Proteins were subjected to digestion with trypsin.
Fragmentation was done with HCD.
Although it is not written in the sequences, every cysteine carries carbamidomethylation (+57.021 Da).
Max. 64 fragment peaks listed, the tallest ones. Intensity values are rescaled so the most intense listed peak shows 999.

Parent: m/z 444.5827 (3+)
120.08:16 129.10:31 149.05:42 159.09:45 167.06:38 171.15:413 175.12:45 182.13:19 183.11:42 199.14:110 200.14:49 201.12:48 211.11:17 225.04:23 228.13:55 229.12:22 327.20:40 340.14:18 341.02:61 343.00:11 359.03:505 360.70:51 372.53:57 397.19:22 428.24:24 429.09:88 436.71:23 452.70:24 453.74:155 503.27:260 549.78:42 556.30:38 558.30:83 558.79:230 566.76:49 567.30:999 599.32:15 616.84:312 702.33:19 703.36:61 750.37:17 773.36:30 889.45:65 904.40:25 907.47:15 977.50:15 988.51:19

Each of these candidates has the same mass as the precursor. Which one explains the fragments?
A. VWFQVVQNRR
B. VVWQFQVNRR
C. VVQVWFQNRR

C

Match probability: 0.99
Assigned peaks:
y1 +R	175.12
y5 2+	360.70
y6 2+ +W	453.74
y7 2+ +V	503.27
y8 2+ +Q	567.30
y9 2+ +V	616.84
b2 +VV	199.14
b3 +Q	327.20
y3-NH3	428.24
y4-NH3	556.30
y5-NH3	703.36
y6-NH3	889.45
y7-NH3	988.51
y8-NH3 2+	558.79
a2	171.15
int(VQ-CO)	200.14
int(VQ)	228.13
immonium F	120.08
immonium W	159.09